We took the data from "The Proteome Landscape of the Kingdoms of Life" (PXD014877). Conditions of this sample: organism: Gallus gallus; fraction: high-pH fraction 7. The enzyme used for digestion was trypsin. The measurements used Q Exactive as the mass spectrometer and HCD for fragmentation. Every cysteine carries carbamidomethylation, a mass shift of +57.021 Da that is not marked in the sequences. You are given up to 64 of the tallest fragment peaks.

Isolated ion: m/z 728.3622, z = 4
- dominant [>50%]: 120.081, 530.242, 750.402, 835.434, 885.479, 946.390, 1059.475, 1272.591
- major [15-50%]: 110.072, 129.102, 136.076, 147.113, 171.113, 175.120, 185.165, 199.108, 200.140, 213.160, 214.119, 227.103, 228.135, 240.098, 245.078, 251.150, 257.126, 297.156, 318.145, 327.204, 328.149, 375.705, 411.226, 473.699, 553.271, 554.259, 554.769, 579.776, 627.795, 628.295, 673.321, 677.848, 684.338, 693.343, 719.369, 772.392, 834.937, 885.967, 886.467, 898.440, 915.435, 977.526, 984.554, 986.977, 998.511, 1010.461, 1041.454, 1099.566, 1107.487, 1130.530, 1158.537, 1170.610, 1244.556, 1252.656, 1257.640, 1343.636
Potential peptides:
1. QQPAQFTNPETPGYVGFANLPNQVHR: probable
Modifications: none
Calculated monoisotopic mass: 2909.4209 Da
Precursor mass error: -0.4 ppm
Intensity explained: 29%
Bond coverage: 8 of 25
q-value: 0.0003
Taxon: Gallus gallus
Neutral mass: 2909.420 Da
Order not fixed by the main ion series: P3-Q5, F6-N8, P9-T11, P12-V15, G16-A18, N19-L20, P21-H25
Fragment assignments:
110.072  imm H
120.081  imm F
136.076  imm Y
175.120  y1
240.098  b2-NH3
257.126  b2
297.156  int QPA
318.145  int PGY
328.149  int PET
375.705  y6^2+
553.271  b5
750.402  y6
834.937  y15^2+
835.434  y15^2+ isotope
915.435  b8
977.526  y8
998.511  y18^2+
1252.656  y11